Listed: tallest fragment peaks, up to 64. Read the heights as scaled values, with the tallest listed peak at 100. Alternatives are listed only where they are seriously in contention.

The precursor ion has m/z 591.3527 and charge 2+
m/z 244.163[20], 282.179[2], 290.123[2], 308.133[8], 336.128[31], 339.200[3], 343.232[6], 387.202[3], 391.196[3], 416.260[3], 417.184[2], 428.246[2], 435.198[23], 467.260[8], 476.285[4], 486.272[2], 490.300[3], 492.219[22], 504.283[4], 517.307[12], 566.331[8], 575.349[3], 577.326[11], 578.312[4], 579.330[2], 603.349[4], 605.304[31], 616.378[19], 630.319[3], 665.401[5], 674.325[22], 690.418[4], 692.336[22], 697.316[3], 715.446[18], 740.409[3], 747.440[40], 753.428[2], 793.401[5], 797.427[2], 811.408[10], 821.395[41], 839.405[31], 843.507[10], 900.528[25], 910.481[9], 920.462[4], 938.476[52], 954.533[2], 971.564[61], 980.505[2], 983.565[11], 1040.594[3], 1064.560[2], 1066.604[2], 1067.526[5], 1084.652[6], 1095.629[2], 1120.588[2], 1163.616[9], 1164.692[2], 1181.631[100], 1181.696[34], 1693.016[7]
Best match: PIAGQVVTALGR
Est. probability: 90%
Formula: C52H92N16O15 | Calculated mass: 1180.6928 Da | Mass error: -1.7 ppm | Matched intensity: 27% | Measured neutral mass: 1180.691 Da
What each peak is:
* 282.179 = b3
* 339.200 = b4
* 416.260 = y4
* 467.260 = b5
* 517.307 = y5
* 566.331 = b6
* 616.378 = y6
* 665.401 = b7
* 715.446 = y7
* 843.507 = y8
* 900.528 = y9
* 954.533 = y10-NH3
* 971.564 = y10
* 1084.652 = y11
* 1181.696 = parent

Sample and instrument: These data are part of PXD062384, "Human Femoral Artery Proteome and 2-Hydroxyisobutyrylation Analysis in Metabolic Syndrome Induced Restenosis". The sample under study is from Homo sapiens. Proteins were digested with trypsin. The mass spectrometer was timsTOF Pro. Fragment m/z values are singly charged equivalents where a charge could be assigned, and as recorded otherwise.